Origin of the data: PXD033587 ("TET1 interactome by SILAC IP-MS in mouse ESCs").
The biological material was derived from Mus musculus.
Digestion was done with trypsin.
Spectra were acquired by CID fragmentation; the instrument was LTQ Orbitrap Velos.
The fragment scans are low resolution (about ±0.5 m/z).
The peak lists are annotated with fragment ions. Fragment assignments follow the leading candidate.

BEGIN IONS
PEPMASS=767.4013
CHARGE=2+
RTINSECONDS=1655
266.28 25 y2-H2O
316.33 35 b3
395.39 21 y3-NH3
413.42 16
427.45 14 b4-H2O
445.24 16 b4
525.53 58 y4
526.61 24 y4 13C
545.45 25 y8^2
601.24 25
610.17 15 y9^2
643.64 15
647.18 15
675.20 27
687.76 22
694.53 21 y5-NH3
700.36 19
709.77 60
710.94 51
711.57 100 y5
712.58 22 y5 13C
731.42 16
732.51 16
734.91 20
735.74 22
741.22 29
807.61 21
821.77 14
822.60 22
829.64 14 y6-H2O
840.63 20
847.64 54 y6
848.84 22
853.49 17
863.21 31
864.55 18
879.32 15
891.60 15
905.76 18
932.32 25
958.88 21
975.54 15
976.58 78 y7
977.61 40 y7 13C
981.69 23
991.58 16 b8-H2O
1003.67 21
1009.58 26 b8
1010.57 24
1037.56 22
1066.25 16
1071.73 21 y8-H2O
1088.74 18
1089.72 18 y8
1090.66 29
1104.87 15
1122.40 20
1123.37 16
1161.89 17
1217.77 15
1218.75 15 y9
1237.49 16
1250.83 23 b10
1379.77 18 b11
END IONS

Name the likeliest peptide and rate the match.
DAEELEK[Label:13C(6)15N(2)]WIQEK[Label:13C(6)15N(2)]
Confidence: 0.99

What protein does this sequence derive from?
Spectrin alpha chain, non-erythrocytic 1 (Sptan1, P16546), residues 52 to 63.

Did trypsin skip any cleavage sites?
Count: 0.